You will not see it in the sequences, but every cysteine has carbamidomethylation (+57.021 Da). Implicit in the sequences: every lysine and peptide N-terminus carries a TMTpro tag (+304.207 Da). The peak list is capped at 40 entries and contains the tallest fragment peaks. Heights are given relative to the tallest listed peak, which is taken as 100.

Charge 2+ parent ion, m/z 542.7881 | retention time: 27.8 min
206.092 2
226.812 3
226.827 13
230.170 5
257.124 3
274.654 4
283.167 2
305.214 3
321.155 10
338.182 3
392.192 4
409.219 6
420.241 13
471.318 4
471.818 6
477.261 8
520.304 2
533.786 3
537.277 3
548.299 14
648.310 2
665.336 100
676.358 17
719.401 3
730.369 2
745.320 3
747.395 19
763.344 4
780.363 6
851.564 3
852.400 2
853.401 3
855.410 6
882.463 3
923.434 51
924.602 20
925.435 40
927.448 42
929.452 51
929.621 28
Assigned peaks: GAQ internal (257.124), tag ion (305.214), y2-NH3 (321.155), y2 (338.182), y3-NH3 (392.192), y3 (409.219), b1 (420.241), b2 (477.261), a3 (520.304), precursor-H2O^2+ (533.786), y4 (537.277), b3 (548.299), y6-NH3 (648.310), y6 (665.336), b4 (676.358), a5 (719.401), b5-NH3 (730.369), b5 (747.395)
Rank 1: DGAQAYR, probability 99%
Precursor error: -1.6 ppm
Cleavages seen: 5 of 6
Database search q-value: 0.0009
Taxon: Bdellovibrio bacteriovorus
Observed mass: 1083.562 Da
Order not shown by the fragments: Y6-R7

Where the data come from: Sample from Bdellovibrio bacteriovorus HD100. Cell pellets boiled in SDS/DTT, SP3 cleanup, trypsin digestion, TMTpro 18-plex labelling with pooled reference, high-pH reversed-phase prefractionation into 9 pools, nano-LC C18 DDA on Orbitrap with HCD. Protease: trypsin. The experiment used Orbitrap Fusion Lumos as its mass spectrometer.